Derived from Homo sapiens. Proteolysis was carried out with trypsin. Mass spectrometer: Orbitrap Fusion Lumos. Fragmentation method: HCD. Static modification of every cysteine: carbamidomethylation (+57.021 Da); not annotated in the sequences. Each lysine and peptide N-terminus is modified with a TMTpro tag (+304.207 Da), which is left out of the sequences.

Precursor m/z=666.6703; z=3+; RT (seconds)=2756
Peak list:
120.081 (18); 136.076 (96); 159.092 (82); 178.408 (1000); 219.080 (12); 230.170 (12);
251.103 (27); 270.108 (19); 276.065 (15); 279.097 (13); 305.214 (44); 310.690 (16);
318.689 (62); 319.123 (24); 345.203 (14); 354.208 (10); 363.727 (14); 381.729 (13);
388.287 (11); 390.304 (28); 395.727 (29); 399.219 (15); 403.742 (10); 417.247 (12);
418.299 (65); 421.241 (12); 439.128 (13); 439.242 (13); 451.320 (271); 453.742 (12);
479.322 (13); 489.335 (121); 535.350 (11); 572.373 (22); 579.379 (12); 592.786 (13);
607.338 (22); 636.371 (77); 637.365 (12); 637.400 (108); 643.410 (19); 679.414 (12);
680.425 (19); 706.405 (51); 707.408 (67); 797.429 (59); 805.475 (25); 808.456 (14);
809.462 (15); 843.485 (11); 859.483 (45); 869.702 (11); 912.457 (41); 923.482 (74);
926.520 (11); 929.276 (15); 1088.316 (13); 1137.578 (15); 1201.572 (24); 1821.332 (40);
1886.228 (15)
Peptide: IAM[Oxidation]ATDYDCWK
Estimated probability: 0.99
Modifications: oxidation on M3
Molecular formula: C76[13C]14H138N16[15N]4O26S2
Calculated mass: 1996.9884 Da
Precursor error: +0.4 ppm
Bonds covered: 10 of 10
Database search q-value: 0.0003
Protein: S-methyl-5'-thioadenosine phosphorylase (MTAP, Q13126)
Location: 215-225
Neutral mass: 1996.989 Da
Specificity: one end was not made by the enzyme
Assigned peaks: 451.320 (y1 +K), 637.400 (y2 +W), 797.429 (y3 +C), 399.219 (y3²⁺), 912.457 (y4 +D), 418.299 (b1 +I), 489.335 (b2 +A), 636.371 (b3 +M[Oxidation]), 707.408 (b4 +A), 808.456 (b5 +T), 923.482 (b6 +D), 1201.572 (b8 +YD), 310.690 (y2-NH3²⁺), 572.373 (b3-CH4SO), 643.410 (b4-CH4SO), 859.483 (b6-CH4SO), 1137.578 (b8-CH4SO), 390.304 (a1), 679.414 (a4), 439.128 (int(YDC)), 136.076 (immonium Y), 159.092 (immonium W), 305.214 (cleaved tag), 809.462 (b5 M+1)